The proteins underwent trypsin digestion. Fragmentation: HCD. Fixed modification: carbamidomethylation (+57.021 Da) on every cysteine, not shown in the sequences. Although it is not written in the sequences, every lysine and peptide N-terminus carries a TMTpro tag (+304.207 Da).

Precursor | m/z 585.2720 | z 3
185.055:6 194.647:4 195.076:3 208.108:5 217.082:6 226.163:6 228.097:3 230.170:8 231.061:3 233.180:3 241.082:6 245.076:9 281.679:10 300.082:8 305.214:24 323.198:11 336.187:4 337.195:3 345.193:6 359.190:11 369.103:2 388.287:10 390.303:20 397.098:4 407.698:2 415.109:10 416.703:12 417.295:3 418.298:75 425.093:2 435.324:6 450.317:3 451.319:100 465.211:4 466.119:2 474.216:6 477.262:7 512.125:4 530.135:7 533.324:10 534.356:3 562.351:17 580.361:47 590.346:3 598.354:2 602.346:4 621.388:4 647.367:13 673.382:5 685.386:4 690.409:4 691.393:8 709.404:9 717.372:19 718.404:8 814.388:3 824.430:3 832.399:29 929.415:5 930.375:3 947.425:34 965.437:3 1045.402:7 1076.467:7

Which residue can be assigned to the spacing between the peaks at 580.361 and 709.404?
Delta = 129.043; match: glutamate (E) (residue mass 129.043).

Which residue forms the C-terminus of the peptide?
That is lysine (K).

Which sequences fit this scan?
1. IDS(ph)DDDEEK (prob. 99%)

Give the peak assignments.
451.319: y1+ +K
226.163: y1++
580.361: y2+ +E
709.404: y3+ +E
824.430: y4+ +D
418.298: b1+ +I
533.324: b2+ +D
930.375: b5+ +S(ph)DD
1045.402: b6+ +D
562.351: y2-H2O+
281.679: y2-H2O++
691.393: y3-H2O+
602.346: b3-H3PO4+
717.372: b4-H3PO4+
832.399: b5-H3PO4+
947.425: b6-H3PO4+
1076.467: b7-H3PO4+
390.303: a1+
217.082: DE-CO internal
231.061: DD internal
245.076: DE internal
305.214: intact tag

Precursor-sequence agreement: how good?
The error is -0.6 ppm relative to the theoretical m/z of 585.2723.